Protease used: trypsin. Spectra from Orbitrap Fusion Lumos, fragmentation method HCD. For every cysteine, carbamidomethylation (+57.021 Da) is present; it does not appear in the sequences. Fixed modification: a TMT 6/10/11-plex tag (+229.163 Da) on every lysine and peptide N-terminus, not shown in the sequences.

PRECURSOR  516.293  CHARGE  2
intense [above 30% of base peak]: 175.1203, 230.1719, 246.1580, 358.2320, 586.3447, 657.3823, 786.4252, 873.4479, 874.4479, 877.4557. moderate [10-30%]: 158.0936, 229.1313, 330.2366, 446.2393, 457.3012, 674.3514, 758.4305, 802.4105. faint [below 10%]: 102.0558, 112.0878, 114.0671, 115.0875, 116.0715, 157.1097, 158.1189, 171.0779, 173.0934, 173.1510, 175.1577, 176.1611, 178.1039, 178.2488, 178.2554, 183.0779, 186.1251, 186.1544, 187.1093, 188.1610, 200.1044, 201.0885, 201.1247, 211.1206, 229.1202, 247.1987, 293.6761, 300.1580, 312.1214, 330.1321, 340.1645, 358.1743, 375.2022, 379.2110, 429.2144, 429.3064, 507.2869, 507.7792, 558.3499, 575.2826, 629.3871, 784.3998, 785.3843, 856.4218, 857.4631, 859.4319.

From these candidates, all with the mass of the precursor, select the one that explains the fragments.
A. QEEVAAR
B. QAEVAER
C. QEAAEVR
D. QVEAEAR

D: QVEAEAR.

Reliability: 99%
Explained peaks: imm E (102.0558), imm R-NH3 (112.0878), y1-H2O (157.1097), y1-NH3 (158.0936), internal EA-CO (173.0934), y1 (175.1203), internal EA-H2O (183.0779), internal EA (201.0885), internal VE-CO (201.1247), internal VE (229.1202), y2-NH3 (229.1313), cleaved tag (230.1719), y2 (246.1580), internal VEA (300.1580), internal EAE-H2O (312.1214), internal EAE (330.1321), a1 (330.2366), y3-NH3 (358.1743), b1 (358.2320), y3 (375.2022), y4-NH3 (429.2144), a2 (429.3064), y4 (446.2393), b2 (457.3012), parent-H2O^2 (507.2869), parent-NH3^2 (507.7792), a3 (558.3499), y5 (575.2826), b3 (586.3447), a4 (629.3871), b4 (657.3823), y6 (674.3514), a5 (758.4305), b5 (786.4252), b6 (857.4631)